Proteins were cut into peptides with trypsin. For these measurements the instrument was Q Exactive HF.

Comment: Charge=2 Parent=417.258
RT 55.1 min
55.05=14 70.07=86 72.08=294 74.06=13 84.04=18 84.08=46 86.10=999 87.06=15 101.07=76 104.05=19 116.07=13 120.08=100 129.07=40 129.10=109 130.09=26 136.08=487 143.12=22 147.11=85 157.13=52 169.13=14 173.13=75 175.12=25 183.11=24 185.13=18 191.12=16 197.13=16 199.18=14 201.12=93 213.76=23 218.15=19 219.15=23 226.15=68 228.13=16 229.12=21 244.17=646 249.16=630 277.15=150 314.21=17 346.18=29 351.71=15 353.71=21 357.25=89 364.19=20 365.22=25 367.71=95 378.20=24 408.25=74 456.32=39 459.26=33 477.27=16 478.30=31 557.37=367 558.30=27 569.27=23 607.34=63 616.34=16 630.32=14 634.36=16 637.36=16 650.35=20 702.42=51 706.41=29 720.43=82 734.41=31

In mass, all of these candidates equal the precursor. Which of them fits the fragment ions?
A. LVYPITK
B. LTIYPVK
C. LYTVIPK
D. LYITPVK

Result: C, LYTVIPK. b and y ions matched to peaks: 2 for A, 2 for B, 9 for C and 4 for D.

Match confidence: fairly high, 90%
Marked peaks: P immonium (70.07), V immonium (72.08), T immonium (74.06), K-NH3 immonium (84.08), L/I immonium (86.10), y(1)-H2O (129.10), y(1)-NH3 (130.09), Y immonium (136.08), y(1) (147.11), int. TV-CO (173.13), int. TV-H2O (183.11), int. TV (201.12), y(2)-H2O (226.15), y(2) (244.17), a(2) (249.16), b(2) (277.15), int. TVI (314.21), int. YTV-H2O (346.18), y(6)-H2O++ (351.71), y(3) (357.25), int. YTV (364.19), b(3) (378.20), parent-H2O++ (408.25), y(4) (456.32), b(4)-H2O (459.26), b(4) (477.27), y(5) (557.37), y(6)-H2O (702.42), y(6) (720.43)